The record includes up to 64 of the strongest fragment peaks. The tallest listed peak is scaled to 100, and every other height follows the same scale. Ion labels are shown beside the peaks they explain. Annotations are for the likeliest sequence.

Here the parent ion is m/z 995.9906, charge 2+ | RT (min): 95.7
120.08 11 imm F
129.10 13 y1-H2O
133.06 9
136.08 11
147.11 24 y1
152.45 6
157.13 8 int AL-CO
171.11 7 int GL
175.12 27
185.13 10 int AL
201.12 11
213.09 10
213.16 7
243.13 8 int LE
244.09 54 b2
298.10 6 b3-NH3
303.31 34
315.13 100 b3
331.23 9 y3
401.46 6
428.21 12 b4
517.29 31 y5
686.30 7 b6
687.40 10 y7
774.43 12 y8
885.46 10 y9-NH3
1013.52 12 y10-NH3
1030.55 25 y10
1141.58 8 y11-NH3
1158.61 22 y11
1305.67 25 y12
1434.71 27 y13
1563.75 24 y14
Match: DQALEEFQQQSGLGEALK
Certainty: secure, 99%
PTMs: none
Chemical formula: C85H135N23O32
Precursor mass error: +1.2 ppm
Matched intensity: 80%
Bond coverage: 12 of 17
Order not fixed by the main ion series: D1-Q2, G12-L13, G14-E15, A16-L17

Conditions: enzyme=trypsin. Measurements were performed with Q Exactive HF as the instrument.